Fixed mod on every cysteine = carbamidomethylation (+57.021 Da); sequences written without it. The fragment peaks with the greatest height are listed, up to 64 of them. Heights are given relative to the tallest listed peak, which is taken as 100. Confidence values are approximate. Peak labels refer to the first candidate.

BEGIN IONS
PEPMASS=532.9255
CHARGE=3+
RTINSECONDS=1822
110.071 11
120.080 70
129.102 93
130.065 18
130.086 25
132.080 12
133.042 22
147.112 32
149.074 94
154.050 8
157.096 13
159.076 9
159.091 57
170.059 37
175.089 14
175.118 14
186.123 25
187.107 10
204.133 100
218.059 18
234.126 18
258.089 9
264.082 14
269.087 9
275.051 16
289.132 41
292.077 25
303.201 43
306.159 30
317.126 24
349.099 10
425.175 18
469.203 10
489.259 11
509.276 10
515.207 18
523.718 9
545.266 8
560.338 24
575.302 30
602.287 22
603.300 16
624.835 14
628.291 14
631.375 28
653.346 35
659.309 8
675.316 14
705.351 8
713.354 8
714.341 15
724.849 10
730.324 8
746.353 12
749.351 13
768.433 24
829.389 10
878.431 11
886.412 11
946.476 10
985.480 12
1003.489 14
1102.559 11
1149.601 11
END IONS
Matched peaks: 147.11 [y1], 204.13 [y2], 303.20 [y3], 560.34 [y6], 631.38 [y7], 768.43 [y8], 1149.60 [y11], 575.30 [y11++], 624.84 [y12++], 653.35 [y13++], 292.08 [b2], 349.10 [b3], 129.10 [y1-H2O], 130.09 [y1-NH3], 186.12 [y2-H2O], 187.11 [y2-NH3], 509.28 [y10-NH3++], 724.85 [y14-NH3++], 264.08 [a2], 317.13 [internal CGV], 425.18 [internal GVDH[Oxidation]], 110.07 [immonium H], 133.04 [immonium C(cam)]
Candidate: MCGVDH[Oxidation]IHAGTVVGK (prob. 98%)
Formula: C66H109N21O21S2 | Error: -0.1 ppm | Matched intensity: 45% | Source protein: Ribulose bisphosphate carboxylase large chain (rbcL, Q9TK52) | Residues: 323-337 | Species: Phaeodactylum tricornutum

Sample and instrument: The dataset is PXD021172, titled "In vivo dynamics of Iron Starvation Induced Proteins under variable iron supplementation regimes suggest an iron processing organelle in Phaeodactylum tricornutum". The sample analysed here came from Phaeodactylum tricornutum. Cleavage enzyme: trypsin. Mass spectrometer: Q Exactive Plus.